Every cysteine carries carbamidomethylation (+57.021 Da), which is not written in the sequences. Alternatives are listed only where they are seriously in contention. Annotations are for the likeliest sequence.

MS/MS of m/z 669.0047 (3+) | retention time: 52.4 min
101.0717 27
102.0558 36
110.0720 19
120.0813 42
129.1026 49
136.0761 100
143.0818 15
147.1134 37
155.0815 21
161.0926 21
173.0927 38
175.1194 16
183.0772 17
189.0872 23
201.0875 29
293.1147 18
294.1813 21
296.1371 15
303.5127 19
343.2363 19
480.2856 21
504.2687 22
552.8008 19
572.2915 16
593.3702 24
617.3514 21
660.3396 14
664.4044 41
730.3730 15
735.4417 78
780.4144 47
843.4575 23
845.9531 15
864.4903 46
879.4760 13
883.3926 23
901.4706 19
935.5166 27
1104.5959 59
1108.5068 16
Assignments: 147.1134 y1, 504.2687 y4, 617.3514 y5, 780.4144 y6, 879.4760 y7, 1104.5959 y10, 552.8008 y10^2, 201.0875 b2, 129.1026 y1-H2O, 183.0772 b2-H2O, 883.3926 b8-H2O, 1108.5068 b11-H2O, 102.0558 a1, 173.0927 a2, 155.0815 internal PG, 293.1147 internal YE, 296.1371 internal ASH, 110.0720 Imm-H, 136.0761 Imm-Y
Possible identities: {"EAYEASHIPGAVYLDLEK": "90%"}
PTMs: none; Chemical formula: C91H137N21O30; Theoretical neutral mass: 2003.9840 Da; Bonds covered: 7 of 17; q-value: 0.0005; Source protein: Sulfurtransferase (KB449_30275, A0ABT6TQY0); Observed mass: 2003.992 Da

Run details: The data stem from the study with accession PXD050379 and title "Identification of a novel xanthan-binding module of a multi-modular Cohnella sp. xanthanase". The sample was prepared from Cohnella sp. Conditions of this sample: strain: 56 VKM B-36720; genome: JAZDQE000000000; material: culture supernatant (secretome); extract: in-gel tryptic digest. Digestion: trypsin. MS2 spectra: HCD, acquired on Q Exactive HF.